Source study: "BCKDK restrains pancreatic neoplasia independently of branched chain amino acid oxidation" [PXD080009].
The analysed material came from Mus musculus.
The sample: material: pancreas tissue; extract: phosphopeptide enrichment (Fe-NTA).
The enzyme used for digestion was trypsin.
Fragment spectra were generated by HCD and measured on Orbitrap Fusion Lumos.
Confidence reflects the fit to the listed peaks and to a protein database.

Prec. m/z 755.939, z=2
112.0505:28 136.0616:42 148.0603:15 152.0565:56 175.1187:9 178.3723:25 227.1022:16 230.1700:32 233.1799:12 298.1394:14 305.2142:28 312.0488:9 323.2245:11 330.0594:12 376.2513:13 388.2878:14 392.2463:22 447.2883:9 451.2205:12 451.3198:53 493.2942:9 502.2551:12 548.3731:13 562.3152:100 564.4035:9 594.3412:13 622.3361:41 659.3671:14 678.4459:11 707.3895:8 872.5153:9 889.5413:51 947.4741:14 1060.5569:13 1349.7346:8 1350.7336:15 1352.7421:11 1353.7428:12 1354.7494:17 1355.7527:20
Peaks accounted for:
mz,ion
451.3198,y1+
564.4035,y2+
678.4459,y3+
889.5413,y5+
392.2463,b1+
493.2942,b2+
622.3361,b3+
947.4741,b6+
1060.5569,b7+
872.5153,y5-NH3+
594.3412,a3+
305.2142,tag ion
Proposed peptide: (+304.21)-STEPNNLK(+304.21) (prob. 0.99)
Elemental formula: C53[13C]14H113N13[15N]4O21; Intensity explained: 33%; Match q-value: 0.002; Source protein: Large ribosomal subunit protein eL28 (Rpl28, P41105); Protein positions: 26-33; Protein's organism: Mus musculus; Precursor neutral mass: 1509.863 Da; Termini: one end was not made by the enzyme; Residues the ladder does not order: P4-N5